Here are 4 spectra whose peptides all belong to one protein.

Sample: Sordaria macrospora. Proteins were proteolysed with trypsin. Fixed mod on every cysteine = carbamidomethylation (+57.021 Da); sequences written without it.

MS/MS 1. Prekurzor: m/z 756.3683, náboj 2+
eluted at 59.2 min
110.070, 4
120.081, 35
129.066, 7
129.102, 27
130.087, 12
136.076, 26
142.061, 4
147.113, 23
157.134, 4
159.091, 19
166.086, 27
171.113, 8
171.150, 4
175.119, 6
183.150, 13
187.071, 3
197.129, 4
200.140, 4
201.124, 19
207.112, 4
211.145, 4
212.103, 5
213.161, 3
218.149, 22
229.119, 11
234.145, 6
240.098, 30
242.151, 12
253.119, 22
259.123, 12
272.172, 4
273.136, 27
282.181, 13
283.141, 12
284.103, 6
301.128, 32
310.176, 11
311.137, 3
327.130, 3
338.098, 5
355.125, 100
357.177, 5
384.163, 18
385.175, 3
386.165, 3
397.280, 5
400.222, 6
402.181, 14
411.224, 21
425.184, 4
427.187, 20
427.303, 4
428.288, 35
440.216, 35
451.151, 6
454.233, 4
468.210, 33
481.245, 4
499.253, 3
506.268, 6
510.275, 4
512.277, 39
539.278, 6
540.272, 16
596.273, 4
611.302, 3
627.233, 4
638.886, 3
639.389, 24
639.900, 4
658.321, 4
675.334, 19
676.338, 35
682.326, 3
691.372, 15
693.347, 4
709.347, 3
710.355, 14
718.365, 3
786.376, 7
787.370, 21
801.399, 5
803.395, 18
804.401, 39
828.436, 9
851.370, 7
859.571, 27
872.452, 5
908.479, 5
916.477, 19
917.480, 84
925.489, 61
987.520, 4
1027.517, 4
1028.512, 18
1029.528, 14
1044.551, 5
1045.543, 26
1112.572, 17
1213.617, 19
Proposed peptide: [Gln->pyro-Glu]-QQDLQLQYTTYK - 0.90
Ion assignments: 147.11 y1 | 310.18 y2 | 411.22 y3 | 512.28 y4 | 675.33 y5 | 803.40 y6 | 916.48 y7 | 1044.55 y8 | 240.10 b2 | 355.13 b3 | 468.21 b4 | 596.27 b5 | 709.35 b6 | 129.10 y1-H2O | 130.09 y1-NH3 | 786.38 y6-NH3 | 1027.52 y8-NH3 | 338.10 b3-NH3 | 212.10 a2 | 327.13 a3 | 440.22 a4 | 357.18 internal QDL | 136.08 imm(Y)

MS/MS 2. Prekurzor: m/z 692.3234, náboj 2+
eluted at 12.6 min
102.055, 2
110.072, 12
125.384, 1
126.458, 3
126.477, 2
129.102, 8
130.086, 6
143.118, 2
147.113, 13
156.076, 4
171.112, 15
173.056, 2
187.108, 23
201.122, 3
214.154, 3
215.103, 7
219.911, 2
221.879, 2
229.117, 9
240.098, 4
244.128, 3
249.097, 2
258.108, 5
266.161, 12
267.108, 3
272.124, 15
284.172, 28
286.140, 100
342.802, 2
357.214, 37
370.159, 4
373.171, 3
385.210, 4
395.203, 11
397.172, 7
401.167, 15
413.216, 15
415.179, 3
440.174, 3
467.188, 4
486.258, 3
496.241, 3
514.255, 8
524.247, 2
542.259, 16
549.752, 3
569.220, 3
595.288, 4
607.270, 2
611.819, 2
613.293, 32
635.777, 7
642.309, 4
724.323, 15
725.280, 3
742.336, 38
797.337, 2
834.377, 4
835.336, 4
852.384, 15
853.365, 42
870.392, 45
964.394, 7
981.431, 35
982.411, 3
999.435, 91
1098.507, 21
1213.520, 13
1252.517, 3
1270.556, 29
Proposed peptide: IGDVEQEAEEHK - 0.99
Ion assignments: 147.11 y1 | 284.17 y2 | 413.22 y3 | 542.26 y4 | 613.29 y5 | 742.34 y6 | 870.39 y7 | 999.44 y8 | 1098.51 y9 | 549.75 y9(2+) | 1213.52 y10 | 607.27 y10(2+) | 1270.56 y11 | 635.78 y11(2+) | 171.11 b2 | 286.14 b3 | 385.21 b4 | 514.26 b5 | 642.31 b6 | 129.10 y1-H2O | 130.09 y1-NH3 | 266.16 y2-H2O | 395.20 y3-H2O | 524.25 y4-H2O | 595.29 y5-H2O | 724.32 y6-H2O | 852.38 y7-H2O | 853.37 y7-NH3 | 981.43 y8-H2O | 982.41 y8-NH3 | 496.24 b5-H2O | 143.12 a2 | 357.21 a4 | 486.26 a5 | 173.06 internal GD | 187.11 internal DV-CO | 201.12 internal VE-CO | 215.10 internal DV | 229.12 internal VE | 240.10 internal EQ-H2O | 249.10 internal EH-H2O | 258.11 internal EQ | 267.11 internal EH | 272.12 internal GDV | 401.17 internal GDVE | 467.19 internal AEEH | 102.06 imm(E) | 110.07 imm(H)

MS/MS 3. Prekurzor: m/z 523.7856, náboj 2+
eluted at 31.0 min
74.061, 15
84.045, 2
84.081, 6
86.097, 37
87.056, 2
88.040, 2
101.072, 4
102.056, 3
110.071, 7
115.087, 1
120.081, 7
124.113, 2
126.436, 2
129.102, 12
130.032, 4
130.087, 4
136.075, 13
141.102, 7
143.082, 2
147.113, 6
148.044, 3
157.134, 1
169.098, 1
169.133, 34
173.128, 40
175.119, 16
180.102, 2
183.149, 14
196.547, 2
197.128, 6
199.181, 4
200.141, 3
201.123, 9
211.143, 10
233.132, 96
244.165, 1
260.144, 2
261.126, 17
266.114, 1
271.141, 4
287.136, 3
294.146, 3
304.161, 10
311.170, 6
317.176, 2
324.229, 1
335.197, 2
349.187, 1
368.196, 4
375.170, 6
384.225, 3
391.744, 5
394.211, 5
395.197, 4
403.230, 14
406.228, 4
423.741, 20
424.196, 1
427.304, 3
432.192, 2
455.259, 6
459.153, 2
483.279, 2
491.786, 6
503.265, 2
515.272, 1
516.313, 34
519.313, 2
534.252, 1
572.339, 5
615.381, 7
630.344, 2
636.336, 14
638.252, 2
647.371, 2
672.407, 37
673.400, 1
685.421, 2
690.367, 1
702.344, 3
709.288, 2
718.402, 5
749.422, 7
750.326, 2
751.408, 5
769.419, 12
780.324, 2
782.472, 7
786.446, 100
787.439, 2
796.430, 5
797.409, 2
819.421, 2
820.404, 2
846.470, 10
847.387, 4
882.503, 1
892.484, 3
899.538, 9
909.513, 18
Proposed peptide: M[Oxidation]INGVLVER - 0.99
Ion assignments: 175.12 y1 | 304.16 y2 | 403.23 y3 | 516.31 y4 | 615.38 y5 | 672.41 y6 | 786.45 y7 | 899.54 y8 | 261.13 b2 | 375.17 b3 | 432.19 b4 | 287.14 y2-NH3 | 769.42 y7-NH3 | 882.50 y8-NH3 | 197.13 b2-CH4SO | 311.17 b3-CH4SO | 233.13 a2 | 491.79 precursor-CH4SO(2+) | 515.27 precursor-NH3(2+) | 271.14 internal NGV | 384.23 internal INGV | 84.05 imm(E-H2O) | 86.10 imm(L/I) | 87.06 imm(N) | 102.06 imm(E)
Probable second peptide in the scan: TVPLIQTM[Oxidation]K/2 at m/z 523.80, with 147.11 y1 | 201.12 b2 | 294.15 y2 | 395.20 y3 | 636.34 y5 | 749.42 y6 | 846.47 y7

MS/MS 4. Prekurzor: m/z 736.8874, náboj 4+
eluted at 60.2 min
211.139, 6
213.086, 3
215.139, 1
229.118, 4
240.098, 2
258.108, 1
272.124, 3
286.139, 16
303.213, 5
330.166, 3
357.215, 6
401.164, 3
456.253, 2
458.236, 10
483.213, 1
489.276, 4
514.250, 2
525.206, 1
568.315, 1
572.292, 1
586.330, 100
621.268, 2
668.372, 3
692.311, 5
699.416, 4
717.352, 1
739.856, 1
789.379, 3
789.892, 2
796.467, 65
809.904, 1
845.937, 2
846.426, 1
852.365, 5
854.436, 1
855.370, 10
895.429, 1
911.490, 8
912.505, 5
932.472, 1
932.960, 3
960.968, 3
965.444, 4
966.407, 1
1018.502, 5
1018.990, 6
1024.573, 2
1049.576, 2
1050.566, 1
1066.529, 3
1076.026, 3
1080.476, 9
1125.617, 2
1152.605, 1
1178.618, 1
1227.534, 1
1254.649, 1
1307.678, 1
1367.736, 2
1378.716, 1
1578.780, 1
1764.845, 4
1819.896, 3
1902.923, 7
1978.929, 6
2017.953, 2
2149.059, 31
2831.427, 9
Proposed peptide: IGDVEQEAEEHKLVLETLDPLPADRK - 0.99
Ion assignments: 303.21 y2 | 489.28 y4 | 586.33 y5 | 699.42 y6 | 796.47 y7 | 911.49 y8 | 456.25 y8(2+) | 1024.57 y9 | 1125.62 y10 | 1254.65 y11 | 1367.74 y12 | 2831.43 y25 | 286.14 b3 | 514.25 b5 | 739.86 b13(2+) | 789.38 b14(2+) | 845.94 b15(2+) | 1819.90 b16 | 960.97 b17(2+) | 2149.06 b19 | 568.32 y5-H2O | 1378.72 y24-H2O(2+) | 1902.92 b17-H2O | 1066.53 b19-NH3(2+) | 213.09 internal DP | 215.14 internal TL | 229.12 internal VE | 240.10 internal EQ-H2O | 258.11 internal EQ | 272.12 internal GDV | 330.17 internal TLD | 401.16 internal GDVE

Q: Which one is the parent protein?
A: Prefoldin subunit 2 (SMACR_04864, A0A8S9A147).

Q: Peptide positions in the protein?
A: QQDLQLQYTTYK (11-22), IGDVEQEAEEHK (32-43), IGDVEQEAEEHKLVLETLDPLPADRK (32-57), MINGVLVER (61-69).

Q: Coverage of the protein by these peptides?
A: Covered residues: 47/117 (40%).